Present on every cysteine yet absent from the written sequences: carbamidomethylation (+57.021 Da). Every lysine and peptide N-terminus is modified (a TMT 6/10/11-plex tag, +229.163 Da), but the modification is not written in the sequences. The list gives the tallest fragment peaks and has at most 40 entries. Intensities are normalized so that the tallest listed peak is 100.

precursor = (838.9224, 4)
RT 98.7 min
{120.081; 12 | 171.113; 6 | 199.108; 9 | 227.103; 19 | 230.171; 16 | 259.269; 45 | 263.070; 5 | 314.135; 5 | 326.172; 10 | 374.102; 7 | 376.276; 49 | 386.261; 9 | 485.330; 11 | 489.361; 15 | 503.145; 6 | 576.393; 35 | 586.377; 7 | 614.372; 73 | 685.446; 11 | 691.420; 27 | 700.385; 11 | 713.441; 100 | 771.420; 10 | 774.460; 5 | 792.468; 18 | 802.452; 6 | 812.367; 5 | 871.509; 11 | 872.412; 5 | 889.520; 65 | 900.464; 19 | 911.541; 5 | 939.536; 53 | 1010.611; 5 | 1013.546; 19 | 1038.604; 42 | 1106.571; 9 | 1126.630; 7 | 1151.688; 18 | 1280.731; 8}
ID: GVVEVPEVLEEDM[Oxidation]IDAFEGCPTDSIK
Certainty: firm
Elemental formula: C140[13C]8H236N30[15N]2O51S2 | Calculated mass: 3351.6508 Da | Precursor error: +2.9 ppm | Explained intensity: 82% | Source protein: Ferredoxin (fer, P50727) | Location: 43-68 | Measured neutral mass: 3351.660 Da | Order taken from the database: G1-V2, P6-E7, E11-E18, G19-C20
Identified fragments:
b5 713.441
b4 614.372
y6 889.520
b7 939.536
y1 376.276
b8 1038.604
y3 576.393
y4 691.420
internal-PE 227.103
b9 1151.688
y5 792.468
cleaved tag 230.171
y2 489.361
imm(F) 120.081
a5 685.446
y6-H2O 871.509
b3 485.330
internal-EVP 326.172
b2 386.261
internal-PT 199.108
y8 1106.571
b10 1280.731
a4 586.377
internal-PT-CO 171.113
a7 911.541
internal-PTD 314.135
internal-DM[Oxidation] 263.070
y5-H2O 774.460
a8 1010.611

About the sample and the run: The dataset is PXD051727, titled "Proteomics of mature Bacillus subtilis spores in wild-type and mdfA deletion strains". The sample originates from Bacillus subtilis PY79. Conditions of this sample: strain: PY79; material: mature spores; extract: high pH reversed-phase peptide fraction; fraction: 2. Digest: trypsin. Measured on Orbitrap Fusion.